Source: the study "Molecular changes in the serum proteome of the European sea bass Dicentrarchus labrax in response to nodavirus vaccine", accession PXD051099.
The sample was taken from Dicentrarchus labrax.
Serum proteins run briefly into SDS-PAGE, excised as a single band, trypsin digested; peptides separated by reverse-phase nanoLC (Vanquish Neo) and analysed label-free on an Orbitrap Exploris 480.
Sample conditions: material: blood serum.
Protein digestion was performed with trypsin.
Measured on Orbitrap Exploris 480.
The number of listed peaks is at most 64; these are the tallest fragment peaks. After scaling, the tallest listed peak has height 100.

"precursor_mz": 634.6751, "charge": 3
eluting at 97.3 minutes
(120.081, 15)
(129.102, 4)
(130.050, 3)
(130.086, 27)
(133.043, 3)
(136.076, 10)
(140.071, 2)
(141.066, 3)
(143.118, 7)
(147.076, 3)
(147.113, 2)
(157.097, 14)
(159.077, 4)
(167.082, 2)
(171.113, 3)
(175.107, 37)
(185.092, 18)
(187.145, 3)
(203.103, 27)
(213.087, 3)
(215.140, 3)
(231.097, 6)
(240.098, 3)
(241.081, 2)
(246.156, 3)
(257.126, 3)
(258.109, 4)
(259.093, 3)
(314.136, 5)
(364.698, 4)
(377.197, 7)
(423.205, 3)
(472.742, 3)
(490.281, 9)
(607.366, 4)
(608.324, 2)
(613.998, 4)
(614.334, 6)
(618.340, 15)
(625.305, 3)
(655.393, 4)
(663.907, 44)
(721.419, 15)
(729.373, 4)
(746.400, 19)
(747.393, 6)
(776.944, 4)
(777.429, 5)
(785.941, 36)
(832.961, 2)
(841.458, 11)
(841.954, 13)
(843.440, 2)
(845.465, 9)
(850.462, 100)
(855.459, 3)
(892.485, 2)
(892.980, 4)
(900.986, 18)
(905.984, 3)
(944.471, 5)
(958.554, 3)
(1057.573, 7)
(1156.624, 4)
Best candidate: TTEEDLRVLVQQLMAR 99%
Modifications: none; Elemental formula: C80H140N24O27S; Calculated monoisotopic mass: 1901.0040 Da; Precursor mass error: -0.3 ppm; Bonds covered: 14 of 15; Protein: C1q domain-containing protein (LOC127368400, A0A8P4KRU9); Protein's organism: Dicentrarchus labrax; Neutral mass: 1901.003 Da; Order taken from the database: A15-R16
Assignments: 850.46: y14++ | 663.91: y11++ | 175.11: a2+ | 785.94: y13++ | 203.10: b2+ | 746.40: y6+ | 185.09: b2-H2O+ | 900.99: y15++ | 618.34: y5+ | 721.42: y12++ | 841.95: y14-NH3++ | 841.46: y14-H2O++ | 490.28: y4+ | 845.47: y7+ | 377.20: y3+ | 231.10: internal TE | 314.14: b3-H2O+ | 777.43: y13-NH3++ | 944.47: b8+ | 729.37: y6-NH3+ | 607.37: y10++ | 1156.62: b10+ | 655.39: y11-NH3++ | 776.94: y13-H2O++ | 259.09: internal EE | 213.09: internal TE-H2O | 257.13: internal QQ | 472.74: b8++ | 958.55: y8+ | 423.21: b7++ | 246.16: y2+ | 241.08: internal EE-H2O